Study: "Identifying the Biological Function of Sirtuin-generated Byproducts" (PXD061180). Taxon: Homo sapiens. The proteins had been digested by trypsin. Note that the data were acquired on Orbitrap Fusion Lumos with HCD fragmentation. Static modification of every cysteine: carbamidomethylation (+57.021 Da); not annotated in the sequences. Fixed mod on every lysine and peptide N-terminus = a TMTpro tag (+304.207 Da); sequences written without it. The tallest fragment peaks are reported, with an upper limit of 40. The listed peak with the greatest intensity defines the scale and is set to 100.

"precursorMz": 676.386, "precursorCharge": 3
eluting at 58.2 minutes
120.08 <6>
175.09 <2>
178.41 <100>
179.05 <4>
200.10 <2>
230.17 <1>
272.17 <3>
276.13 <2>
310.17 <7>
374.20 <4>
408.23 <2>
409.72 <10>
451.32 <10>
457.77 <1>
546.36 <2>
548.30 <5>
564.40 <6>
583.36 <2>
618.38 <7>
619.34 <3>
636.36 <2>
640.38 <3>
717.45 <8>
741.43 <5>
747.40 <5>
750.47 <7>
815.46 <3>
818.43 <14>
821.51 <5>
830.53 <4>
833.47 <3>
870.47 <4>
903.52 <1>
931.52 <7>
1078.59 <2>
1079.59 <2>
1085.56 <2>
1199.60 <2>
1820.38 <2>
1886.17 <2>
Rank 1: QDAQALFQAGELK
Estimated confidence: secure, 99%
Chemical formula: C78[13C]14H149N19[15N]4O27
Bond coverage: 10 of 12
From protein: Annexin A5 (ANXA5, P08758)
Residues whose order the peaks leave open: Q1-D2, G10-E11
Peak identities: b5 at 818.43, y1 at 451.32, b6 at 931.52, y4 at 750.47, immonium F at 120.08, y2 at 564.40, b4 at 747.40, y5 at 821.51, b2 at 548.30, b3 at 619.34, b7 13C at 1079.59, b7 at 1078.59, a6 at 903.52